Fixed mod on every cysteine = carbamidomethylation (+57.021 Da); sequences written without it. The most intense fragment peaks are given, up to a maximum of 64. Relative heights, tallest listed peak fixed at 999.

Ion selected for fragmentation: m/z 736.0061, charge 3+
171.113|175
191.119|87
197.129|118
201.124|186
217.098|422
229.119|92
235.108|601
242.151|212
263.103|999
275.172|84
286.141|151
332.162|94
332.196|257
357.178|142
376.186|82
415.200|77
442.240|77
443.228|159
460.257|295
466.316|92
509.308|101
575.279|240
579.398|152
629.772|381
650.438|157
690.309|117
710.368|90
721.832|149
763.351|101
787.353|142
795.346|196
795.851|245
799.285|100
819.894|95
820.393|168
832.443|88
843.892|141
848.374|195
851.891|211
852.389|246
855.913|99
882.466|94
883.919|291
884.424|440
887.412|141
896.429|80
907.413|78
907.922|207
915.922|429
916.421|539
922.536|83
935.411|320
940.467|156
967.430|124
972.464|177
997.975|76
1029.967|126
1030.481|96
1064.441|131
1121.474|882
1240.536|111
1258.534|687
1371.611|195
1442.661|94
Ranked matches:
1. FDLGALM[+15.9949]ALHGESGTDDQGQK (0.99)
Mods: oxidation on M7; Calculated mass: 2205.0008 Da; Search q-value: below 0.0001; Protein match: Small ribosomal subunit protein eS1 (RPS1, A0A2H3HJP7); Residues: 223-243; Organism: Gibberella zeae; Observed mass: 2204.996 Da; Residues whose order the peaks leave open: G14-T15, Q20-K21
Matched peaks:
275.17  y2
332.20  y3
460.26  y4
575.28  y5
690.31  y6
848.37  y8
935.41  y9
1064.44  y10
1121.47  y11
1258.53  y12
629.77  y12(2+)
1371.61  y13
1442.66  y14
721.83  y14(2+)
795.35  y15(2+)
851.89  y16(2+)
887.41  y17(2+)
915.92  y18(2+)
972.46  y19(2+)
1029.97  y20(2+)
263.10  b2
376.19  b3
442.24  y4-18
443.23  y4-17
1240.54  y12-18
763.35  y15-64(2+)
819.89  y16-64(2+)
883.92  y18-64(2+)
907.41  y18-17(2+)
940.47  y19-64(2+)
997.98  y20-64(2+)
415.20  b4-18
235.11  a2
171.11  int(LG)
201.12  int(DL-28)
229.12  int(DL)
242.15  int(LGA)
286.14  int(DLG)
332.16  int(ALM[+15.9949])
357.18  int(DLGA)
795.85  y15(2+) 13C
820.39  y16-64(2+) 13C
852.39  y16(2+) 13C
884.42  y18-64(2+) 13C
916.42  y18(2+) 13C

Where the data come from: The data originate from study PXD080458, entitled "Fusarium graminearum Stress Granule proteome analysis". Sample organism: Fusarium graminearum. Experimental condition: extract: stress granule-enriched fraction. Protein cleavage by trypsin. The data come from Q Exactive.